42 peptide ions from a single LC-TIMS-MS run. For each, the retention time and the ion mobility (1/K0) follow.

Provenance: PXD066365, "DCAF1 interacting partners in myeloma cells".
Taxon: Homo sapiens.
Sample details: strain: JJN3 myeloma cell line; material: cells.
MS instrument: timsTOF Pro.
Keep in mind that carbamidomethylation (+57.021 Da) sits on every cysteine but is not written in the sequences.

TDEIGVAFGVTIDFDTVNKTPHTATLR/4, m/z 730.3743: 128.0 min, 1/K0 0.956
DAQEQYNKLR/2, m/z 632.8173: 35.3 min, 1/K0 0.923
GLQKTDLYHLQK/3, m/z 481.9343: 43.3 min, 1/K0 0.775
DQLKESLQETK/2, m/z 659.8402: 38.0 min, 1/K0 0.955
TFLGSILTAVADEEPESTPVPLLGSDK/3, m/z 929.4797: 115.5 min, 1/K0 0.995
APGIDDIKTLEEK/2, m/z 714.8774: 64.6 min, 1/K0 1.021
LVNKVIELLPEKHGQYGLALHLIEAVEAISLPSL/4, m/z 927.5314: 115.2 min, 1/K0 0.982
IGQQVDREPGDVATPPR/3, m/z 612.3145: 46.0 min, 1/K0 0.820
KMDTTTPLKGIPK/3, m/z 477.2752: 45.5 min, 1/K0 0.767
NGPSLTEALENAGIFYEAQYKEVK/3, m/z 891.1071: 103.1 min, 1/K0 1.081
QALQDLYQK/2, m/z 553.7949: 52.1 min, 1/K0 0.872
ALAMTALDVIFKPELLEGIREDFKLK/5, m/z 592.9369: 111.9 min, 1/K0 0.864
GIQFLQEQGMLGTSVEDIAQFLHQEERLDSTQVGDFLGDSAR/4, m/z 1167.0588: 117.2 min, 1/K0 1.236
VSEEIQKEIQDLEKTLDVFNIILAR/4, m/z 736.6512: 118.6 min, 1/K0 0.929
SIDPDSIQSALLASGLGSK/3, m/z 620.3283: 99.8 min, 1/K0 0.921
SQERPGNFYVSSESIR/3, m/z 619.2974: 55.8 min, 1/K0 0.809
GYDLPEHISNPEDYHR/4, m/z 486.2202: 61.6 min, 1/K0 0.785
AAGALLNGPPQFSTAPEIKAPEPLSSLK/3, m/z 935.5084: 95.7 min, 1/K0 1.008
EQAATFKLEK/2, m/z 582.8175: 39.6 min, 1/K0 0.895
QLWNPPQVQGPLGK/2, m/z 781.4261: 83.8 min, 1/K0 1.000
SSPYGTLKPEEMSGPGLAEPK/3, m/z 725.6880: 69.2 min, 1/K0 0.850
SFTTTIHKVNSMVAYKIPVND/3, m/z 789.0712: 83.4 min, 1/K0 0.937
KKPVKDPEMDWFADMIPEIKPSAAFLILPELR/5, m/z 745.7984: 112.8 min, 1/K0 0.960
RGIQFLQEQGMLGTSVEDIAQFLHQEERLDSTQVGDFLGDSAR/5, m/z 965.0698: 114.7 min, 1/K0 1.106
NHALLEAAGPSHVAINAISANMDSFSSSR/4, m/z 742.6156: 90.4 min, 1/K0 0.997
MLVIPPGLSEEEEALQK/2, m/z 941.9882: 96.3 min, 1/K0 1.104
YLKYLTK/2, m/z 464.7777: 38.9 min, 1/K0 0.804
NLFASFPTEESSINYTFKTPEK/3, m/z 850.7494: 94.6 min, 1/K0 0.949
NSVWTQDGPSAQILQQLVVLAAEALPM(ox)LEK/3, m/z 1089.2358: 119.0 min, 1/K0 1.229
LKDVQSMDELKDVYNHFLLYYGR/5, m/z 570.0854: 102.5 min, 1/K0 0.885
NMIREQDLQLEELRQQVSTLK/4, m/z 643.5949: 87.9 min, 1/K0 0.842
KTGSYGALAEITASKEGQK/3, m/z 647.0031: 48.7 min, 1/K0 0.914
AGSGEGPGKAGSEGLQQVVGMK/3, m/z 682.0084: 59.4 min, 1/K0 0.843
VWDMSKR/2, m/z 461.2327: 33.6 min, 1/K0 0.800
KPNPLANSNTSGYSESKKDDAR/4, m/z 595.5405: 31.9 min, 1/K0 0.869
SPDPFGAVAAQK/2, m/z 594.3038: 59.2 min, 1/K0 0.873
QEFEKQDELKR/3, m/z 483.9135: 32.0 min, 1/K0 0.753
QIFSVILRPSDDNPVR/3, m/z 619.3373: 83.1 min, 1/K0 0.812
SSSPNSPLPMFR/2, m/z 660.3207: 72.7 min, 1/K0 0.902
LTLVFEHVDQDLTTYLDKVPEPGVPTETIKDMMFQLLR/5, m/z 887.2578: 117.2 min, 1/K0 1.053
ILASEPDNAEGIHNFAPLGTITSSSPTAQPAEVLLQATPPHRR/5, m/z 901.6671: 95.5 min, 1/K0 1.040
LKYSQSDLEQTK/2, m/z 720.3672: 40.0 min, 1/K0 0.987